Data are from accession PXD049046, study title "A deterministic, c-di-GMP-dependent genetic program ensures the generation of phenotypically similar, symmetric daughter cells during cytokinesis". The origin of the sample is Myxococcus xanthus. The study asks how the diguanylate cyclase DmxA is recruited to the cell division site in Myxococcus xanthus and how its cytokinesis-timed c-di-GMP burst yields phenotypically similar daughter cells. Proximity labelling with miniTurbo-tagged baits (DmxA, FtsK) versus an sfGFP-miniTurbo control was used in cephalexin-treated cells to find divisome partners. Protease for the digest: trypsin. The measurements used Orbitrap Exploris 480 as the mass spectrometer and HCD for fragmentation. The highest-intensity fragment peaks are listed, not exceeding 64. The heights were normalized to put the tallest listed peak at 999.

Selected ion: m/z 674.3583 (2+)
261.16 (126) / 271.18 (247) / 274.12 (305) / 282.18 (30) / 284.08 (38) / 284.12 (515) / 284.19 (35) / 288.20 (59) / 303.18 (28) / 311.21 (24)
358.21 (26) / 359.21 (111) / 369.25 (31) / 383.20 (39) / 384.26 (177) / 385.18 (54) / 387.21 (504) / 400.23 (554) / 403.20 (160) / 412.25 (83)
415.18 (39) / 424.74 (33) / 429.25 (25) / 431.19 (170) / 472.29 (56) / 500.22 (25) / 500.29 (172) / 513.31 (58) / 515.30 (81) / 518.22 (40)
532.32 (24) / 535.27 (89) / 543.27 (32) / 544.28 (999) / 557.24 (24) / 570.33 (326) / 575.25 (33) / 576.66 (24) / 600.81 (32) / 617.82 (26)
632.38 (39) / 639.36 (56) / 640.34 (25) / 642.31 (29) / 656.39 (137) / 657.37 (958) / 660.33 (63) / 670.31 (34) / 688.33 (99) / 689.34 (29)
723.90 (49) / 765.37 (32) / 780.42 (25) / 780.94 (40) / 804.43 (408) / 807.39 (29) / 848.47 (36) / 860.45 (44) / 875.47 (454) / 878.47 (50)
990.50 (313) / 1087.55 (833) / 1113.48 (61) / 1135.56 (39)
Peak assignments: 261.16 b2; 284.12 internal PDA; 303.18 y3; 358.21 b3; 383.20 y4-NH3; 400.23 y4; 431.19 internal PDAF; 513.31 y5; 535.27 y11-H2O²⁺; 544.28 b5; 570.33 y6; 575.25 internal PDAFSG; 639.36 y7-H2O; 640.34 y7-NH3; 657.37 y7; 804.43 y8; 875.47 y9; 990.50 y10; 1087.55 y11
First choice: FIPDAFSGIPGAR
Chance of being right: 99%
Mods: none
Elemental formula: C63H94N16O17
Explained intensity: 64%
Bond coverage: 9 of 12
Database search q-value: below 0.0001
Precursor neutral mass: 1346.702 Da